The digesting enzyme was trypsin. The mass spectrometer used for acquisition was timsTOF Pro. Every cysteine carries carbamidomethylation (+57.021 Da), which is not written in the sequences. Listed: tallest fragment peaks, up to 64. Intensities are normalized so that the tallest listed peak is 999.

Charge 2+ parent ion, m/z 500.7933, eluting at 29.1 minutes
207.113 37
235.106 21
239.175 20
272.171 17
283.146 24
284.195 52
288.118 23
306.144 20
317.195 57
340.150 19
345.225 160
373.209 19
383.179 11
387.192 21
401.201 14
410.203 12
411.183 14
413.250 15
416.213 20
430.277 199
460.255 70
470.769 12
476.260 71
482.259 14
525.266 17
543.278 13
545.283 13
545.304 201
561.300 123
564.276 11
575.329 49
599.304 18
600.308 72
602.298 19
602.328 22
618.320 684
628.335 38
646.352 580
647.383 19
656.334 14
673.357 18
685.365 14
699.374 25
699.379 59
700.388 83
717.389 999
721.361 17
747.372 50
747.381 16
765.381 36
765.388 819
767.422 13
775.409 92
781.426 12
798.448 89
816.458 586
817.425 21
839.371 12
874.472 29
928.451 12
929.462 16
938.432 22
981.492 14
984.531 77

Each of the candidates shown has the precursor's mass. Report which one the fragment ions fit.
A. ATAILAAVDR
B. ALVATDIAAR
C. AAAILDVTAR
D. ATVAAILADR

Candidate B: ALVATDIAAR.

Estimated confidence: near certain
Annotation: 284.195 b3, 288.118 internal-ATD, 317.195 y3, 401.201 internal-ATDI, 413.250 y4-NH3, 430.277 y4, 545.304 y5, 646.352 y6, 699.379 y7-H2O, 717.389 y7, 798.448 y8-H2O, 816.458 y8
Likely co-fragmented peptide: AYFGTDGIR [z=2] - 235.106 b2, 345.225 y3, 460.255 y4, 561.300 y5, 618.320 y6, 765.388 y7, 928.451 y8